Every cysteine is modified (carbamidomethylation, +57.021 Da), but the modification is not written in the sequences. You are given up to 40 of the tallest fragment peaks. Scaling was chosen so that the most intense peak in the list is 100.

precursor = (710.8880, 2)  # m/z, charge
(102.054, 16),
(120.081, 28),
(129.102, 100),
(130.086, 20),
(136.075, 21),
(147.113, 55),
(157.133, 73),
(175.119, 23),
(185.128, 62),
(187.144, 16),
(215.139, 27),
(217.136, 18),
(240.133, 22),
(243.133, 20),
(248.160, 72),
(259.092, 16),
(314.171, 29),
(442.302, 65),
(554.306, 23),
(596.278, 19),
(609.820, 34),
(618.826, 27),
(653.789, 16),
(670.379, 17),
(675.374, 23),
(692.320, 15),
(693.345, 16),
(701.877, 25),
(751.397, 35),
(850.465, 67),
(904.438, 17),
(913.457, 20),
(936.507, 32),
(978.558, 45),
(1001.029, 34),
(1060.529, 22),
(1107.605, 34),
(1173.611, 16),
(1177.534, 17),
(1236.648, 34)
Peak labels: 102.054 immonium E | 120.081 immonium F | 129.102 y1-H2O | 130.086 y1-NH3 | 147.113 y1 | 157.133 a2 | 185.128 b2 | 187.144 int(IT-CO) | 215.139 int(IT) | 243.133 int(LE) | 248.160 y2 | 259.092 int(EE) | 314.171 b3 | 554.306 y9++ | 609.820 y10-H2O++ | 618.826 y10++ | 670.379 b6 | 675.374 y11++ | 701.877 precursor-H2O++ | 751.397 y6 | 850.465 y7 | 913.457 b8 | 978.558 y8 | 1060.529 b9 | 1107.605 y9 | 1173.611 b10 | 1236.648 y10
Proposed peptide: ALEEKVENFITK [99%]
Chemical formula: C64H105N15O21; Calculated mass: 1419.7609 Da; Cleavages seen: 10 of 11; Order not fixed by the main ion series: E7-N8

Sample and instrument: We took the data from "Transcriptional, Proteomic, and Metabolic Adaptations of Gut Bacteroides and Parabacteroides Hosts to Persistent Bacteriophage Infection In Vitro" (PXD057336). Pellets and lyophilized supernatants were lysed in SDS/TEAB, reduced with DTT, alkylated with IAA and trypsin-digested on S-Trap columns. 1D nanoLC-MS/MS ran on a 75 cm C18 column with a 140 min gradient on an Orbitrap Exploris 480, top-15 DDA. Proteolysis was carried out with trypsin. MS/MS on Orbitrap Exploris 480, fragmentation by HCD.